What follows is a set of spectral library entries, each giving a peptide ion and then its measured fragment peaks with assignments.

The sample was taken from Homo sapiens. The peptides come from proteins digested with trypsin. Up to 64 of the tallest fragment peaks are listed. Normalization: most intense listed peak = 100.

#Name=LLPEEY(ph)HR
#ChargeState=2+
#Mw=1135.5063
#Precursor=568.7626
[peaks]
228.098   1, 283.181   2, 312.172   1, 312.181   1 <y2>, 353.101   2, 354.628   2, 407.148   2 <y5^2>, 407.154   2,
407.197   2, 438.160   1, 439.150   2, 446.672   6 <y6-H2O^2>, 447.165   2 <y6-NH3^2>, 455.677   100 <y6^2>, 455.706   2, 455.857   1,
456.695   5, 503.216   1 <y7-H2O^2>, 512.217   4 <y7^2>, 519.271   1, 519.773   1 <prec-H3PO4^2>, 555.201   3, 555.209   7 <y3>, 559.752   1 <prec-H2O^2>,
582.306   1 <b5>, 586.222   1, 586.304   1, 599.171   3, 604.305   1, 620.295   1, 637.284   1, 666.244   2 <y4-H2O>,
667.161   1, 667.230   1 <y4-NH3>, 684.251   26 <y4>, 684.274   1, 685.292   1, 697.296   1, 700.222   3, 708.238   3,
735.248   1, 736.231   1 <internal PEEY(ph)H>, 736.239   1, 753.265   1, 753.276   1, 754.253   3, 795.264   1, 795.283   12 <y5-H2O>,
795.300   2, 795.309   1, 797.285   2, 813.271   2, 813.294   18 <y5>, 813.313   1, 813.331   1, 814.285   2,
830.380   2, 893.308   3 <y6-NH3>, 910.326   2, 910.351   78 <y6>, 912.377   1, 912.386   2, 1023.429   2 <y7>
Reliability: 0.99

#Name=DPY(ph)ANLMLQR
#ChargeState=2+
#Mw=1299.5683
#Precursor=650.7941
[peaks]
256.139   19, 301.483   7, 303.174   18 <y2>, 305.107   26, 341.116   12, 413.126   26, 416.182   24, 422.101   16,
428.120   16 <a3>, 435.257   8, 474.286   21, 476.221   27, 488.625   27, 500.159   22, 526.167   9 <internal PY(ph)AN>, 527.157   19 <b4>,
532.204   19, 543.303   9, 547.313   21 <y4>, 548.303   39, 585.269   28, 593.271   22 <y9^2>, 593.287   35, 593.781   32,
597.338   16, 603.694   24, 612.270   14, 637.077   6, 641.192   57 <b5>, 641.208   23, 642.273   14, 642.281   35 <prec-NH3^2>,
642.776   42 <prec-NH3^2 iso1>, 643.202   17, 647.373   16, 647.521   7, 653.333   7, 670.299   18, 684.347   18, 726.280   31,
737.265   10 <b6-NH3>, 755.293   18, 774.423   18, 774.435   42 <y6>, 775.435   56, 775.448   18, 778.759   8, 828.444   16 <y7-NH3>,
828.458   23, 830.449   20, 845.467   100 <y7>, 846.487   18, 857.322   13, 913.385   17, 998.396   17 <b8>, 998.418   8,
1061.433   15, 1071.880   10, 1072.524   9, 1090.512   8, 1098.302   12, 1098.491   9, 1099.467   13, 1187.878   7
Reliability: 0.99

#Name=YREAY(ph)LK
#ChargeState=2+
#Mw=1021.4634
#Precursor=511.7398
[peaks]
216.040   5, 303.149   8 <b2-NH3>, 311.192   6, 328.159   6, 368.149   5, 373.637   5 <b5-NH3^2>, 389.212   8, 412.687   6,
421.218   5 <a3>, 430.706   5, 432.197   5, 435.197   5, 436.236   5, 453.766   5, 454.761   6, 458.210   6,
462.274   32, 463.248   5, 471.279   5, 471.755   19, 482.226   5, 492.255   6 <a4>, 502.759   5, 503.220   6,
503.229   16 <y3>, 503.752   5, 518.313   4, 520.252   46 <b4>, 522.272   4, 535.333   5, 536.334   9, 574.269   5 <y4>,
575.266   9, 621.397   5, 649.368   8, 649.379   5, 650.394   7, 669.280   5, 683.324   5, 685.296   6 <y5-H2O>,
685.427   6, 703.301   13 <y5>, 703.315   6, 703.324   5, 704.312   14, 722.364   4, 735.287   21 <a5>, 735.307   7,
748.365   6, 762.413   6, 763.288   100 <b5>, 764.281   41, 795.437   5, 796.403   5, 848.372   70 <a6>, 848.407   6,
860.328   5, 876.363   41 <b6>, 876.385   6, 876.397   5, 878.383   5, 893.385   7, 894.369   12, 894.382   8
Reliability: 0.99